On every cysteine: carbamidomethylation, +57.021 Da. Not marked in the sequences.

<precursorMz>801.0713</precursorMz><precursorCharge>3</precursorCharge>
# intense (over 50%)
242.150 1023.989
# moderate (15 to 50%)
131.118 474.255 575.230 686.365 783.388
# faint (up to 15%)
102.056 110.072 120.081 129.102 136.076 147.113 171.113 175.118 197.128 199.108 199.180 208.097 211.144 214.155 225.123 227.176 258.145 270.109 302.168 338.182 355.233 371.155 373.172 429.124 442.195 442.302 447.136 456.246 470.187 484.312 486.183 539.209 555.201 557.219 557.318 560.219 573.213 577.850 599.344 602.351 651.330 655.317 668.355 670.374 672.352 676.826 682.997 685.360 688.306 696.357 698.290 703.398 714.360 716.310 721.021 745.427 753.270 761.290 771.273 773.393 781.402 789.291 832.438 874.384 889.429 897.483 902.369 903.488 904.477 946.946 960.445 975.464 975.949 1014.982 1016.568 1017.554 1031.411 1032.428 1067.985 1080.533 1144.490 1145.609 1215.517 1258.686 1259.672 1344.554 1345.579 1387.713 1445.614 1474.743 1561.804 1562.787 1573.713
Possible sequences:
1) LQIPGDTDSSEIELAETKPTEK	99%
Modified residues: none
Formula: C102H169N25O41
Theoretical neutral mass: 2400.1908 Da
Intensity explained: 60%
Bonds covered: 17 of 21
Observed mass: 2400.192 Da
Residues the ladder does not order: L1-Q2, T7-D8, P19-E21
Fragment ions:
y1 147.113
y4 474.255
y5 602.351
y6 703.398
y7 832.438
y8 903.488
y9 1016.568
y10 1145.609
y11 1258.686
y12 1387.713
y13 1474.743
y14 1561.804
y14^2 781.402
y16^2 889.429
y17^2 946.946
y18^2 975.464
y19^2 1023.989
y19^3 682.997
y20^2 1080.533
b2 242.150
b3 355.233
y1-18 129.102
y2-18 258.145
y4-18 456.246
y6-17 686.365
y12-18^2 685.360
y19-18^2 1014.982
b2-17 225.123
a2 214.155
PT-28 internal 171.113
PT internal 199.108
IP internal 211.144
PGD internal 270.109
PGDT internal 371.155
PGDTD internal 486.183
PGDTDS internal 573.213
immonium E 102.056

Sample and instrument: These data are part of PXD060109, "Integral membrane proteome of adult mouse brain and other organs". Organism: Mus musculus. Sample details: genotype: wild type; material: kidney; extract: integral membrane fraction (carbonate-extracted); time: adult. The proteins had been digested by trypsin.